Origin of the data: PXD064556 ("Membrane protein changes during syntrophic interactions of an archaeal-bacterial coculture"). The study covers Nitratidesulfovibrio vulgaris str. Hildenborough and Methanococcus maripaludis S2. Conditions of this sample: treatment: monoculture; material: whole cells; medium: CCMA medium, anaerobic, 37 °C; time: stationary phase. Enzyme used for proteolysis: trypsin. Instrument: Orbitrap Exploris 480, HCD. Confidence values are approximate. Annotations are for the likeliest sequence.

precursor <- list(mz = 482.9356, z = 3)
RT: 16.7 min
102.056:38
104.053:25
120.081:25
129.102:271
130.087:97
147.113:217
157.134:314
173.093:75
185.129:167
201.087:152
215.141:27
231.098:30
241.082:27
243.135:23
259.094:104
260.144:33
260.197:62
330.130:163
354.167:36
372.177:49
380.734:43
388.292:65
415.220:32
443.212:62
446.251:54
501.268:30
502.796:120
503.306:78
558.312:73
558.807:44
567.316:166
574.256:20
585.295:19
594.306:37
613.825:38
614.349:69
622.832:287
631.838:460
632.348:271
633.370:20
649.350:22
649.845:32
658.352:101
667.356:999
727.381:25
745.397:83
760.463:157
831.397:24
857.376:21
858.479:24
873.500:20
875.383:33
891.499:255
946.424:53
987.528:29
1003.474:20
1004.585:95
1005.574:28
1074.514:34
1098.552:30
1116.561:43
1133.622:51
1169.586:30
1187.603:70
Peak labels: {"y1 +K": 147.113, "y2 +I": 260.197, "y3 +K": 388.292, "y6 +KED": 760.463, "y6^2+": 380.734, "y7 +M": 891.499, "y7^2+": 446.251, "y8 +I": 1004.585, "y8^2+": 502.796, "y9 +E": 1133.622, "y9^2+": 567.316, "y10^2+ +E": 631.838, "y11^2+ +A": 667.356, "b2 +LA": 185.129, "b4 +EE": 443.212, "b10": 1187.603, "b10^2+": 594.306, "y1-18": 129.102, "y1-17": 130.087, "y5-18": 614.349, "y7-18": 873.500, "y9-18^2+": 558.312, "y9-17^2+": 558.807, "y10-18^2+": 622.832, "y11-18^2+": 658.352, "b10-18": 1169.586, "b10-18^2+": 585.295, "a2": 157.134, "a4": 415.220, "int AE-28": 173.093, "int AE": 201.087, "int EI-28": 215.141, "int EE-28": 231.098, "int EE-18": 241.082, "int EI": 243.135, "int EE": 259.094, "int MK": 260.144, "int AEE": 330.130, "int EEI-18": 354.167, "int EEI": 372.177, "int KEDK": 501.268, "immonium E": 102.056, "immonium M": 104.053}
What it could be:
1) LAEEIMKEDKIK - confident, 99%
Theoretical neutral mass: 1445.7800 Da; Bonds covered: 9 of 11; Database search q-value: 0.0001; Species: Methanococcus maripaludis; Stretches of unproven order: K7-D9